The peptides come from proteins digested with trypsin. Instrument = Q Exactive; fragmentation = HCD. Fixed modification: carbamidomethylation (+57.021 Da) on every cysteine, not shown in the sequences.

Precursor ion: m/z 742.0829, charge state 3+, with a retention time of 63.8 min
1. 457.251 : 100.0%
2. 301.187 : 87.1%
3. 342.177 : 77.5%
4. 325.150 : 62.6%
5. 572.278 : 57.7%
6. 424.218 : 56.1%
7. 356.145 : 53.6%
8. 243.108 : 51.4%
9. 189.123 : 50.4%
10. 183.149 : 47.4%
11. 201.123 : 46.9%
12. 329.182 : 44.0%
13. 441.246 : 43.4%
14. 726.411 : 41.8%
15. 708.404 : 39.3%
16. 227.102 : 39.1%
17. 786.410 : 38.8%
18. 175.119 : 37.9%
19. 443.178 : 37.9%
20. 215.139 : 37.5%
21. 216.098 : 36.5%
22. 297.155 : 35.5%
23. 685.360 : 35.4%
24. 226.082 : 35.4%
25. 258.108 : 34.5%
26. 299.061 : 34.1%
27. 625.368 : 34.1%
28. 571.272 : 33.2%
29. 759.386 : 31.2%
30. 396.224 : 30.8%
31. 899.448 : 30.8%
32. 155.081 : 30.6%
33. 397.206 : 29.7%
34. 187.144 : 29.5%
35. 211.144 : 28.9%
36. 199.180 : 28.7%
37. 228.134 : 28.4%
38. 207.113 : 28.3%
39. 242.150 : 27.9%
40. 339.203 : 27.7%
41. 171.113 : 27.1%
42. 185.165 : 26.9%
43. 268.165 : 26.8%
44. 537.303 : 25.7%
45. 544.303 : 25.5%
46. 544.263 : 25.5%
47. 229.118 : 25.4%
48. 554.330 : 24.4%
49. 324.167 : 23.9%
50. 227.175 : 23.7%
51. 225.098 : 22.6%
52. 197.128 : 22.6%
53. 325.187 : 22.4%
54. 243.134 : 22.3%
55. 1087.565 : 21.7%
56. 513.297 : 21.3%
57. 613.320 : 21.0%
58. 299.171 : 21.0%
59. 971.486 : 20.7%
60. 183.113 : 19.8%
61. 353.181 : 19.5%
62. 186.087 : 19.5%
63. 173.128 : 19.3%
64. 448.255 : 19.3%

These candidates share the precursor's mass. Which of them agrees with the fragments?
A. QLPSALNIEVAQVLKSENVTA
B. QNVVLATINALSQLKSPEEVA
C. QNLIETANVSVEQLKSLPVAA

The answer is QNVVLATINALSQLKSPEEVA, option B.

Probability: 99%
Ions assigned:
m/z 189.123: y2
m/z 544.263: y5
m/z 759.386: y7
m/z 1087.565: y10
m/z 243.108: b2
m/z 342.177: b3
m/z 441.246: b4
m/z 554.330: b5
m/z 625.368: b6
m/z 726.411: b7
m/z 171.113: y2-18
m/z 225.098: b2-18
m/z 226.082: b2-17
m/z 324.167: b3-18
m/z 325.150: b3-17
m/z 424.218: b4-17
m/z 537.303: b5-17
m/z 708.404: b7-18
m/z 299.171: internal-INA
m/z 329.182: internal-TIN
m/z 356.145: internal-PEE
m/z 443.178: internal-SPEE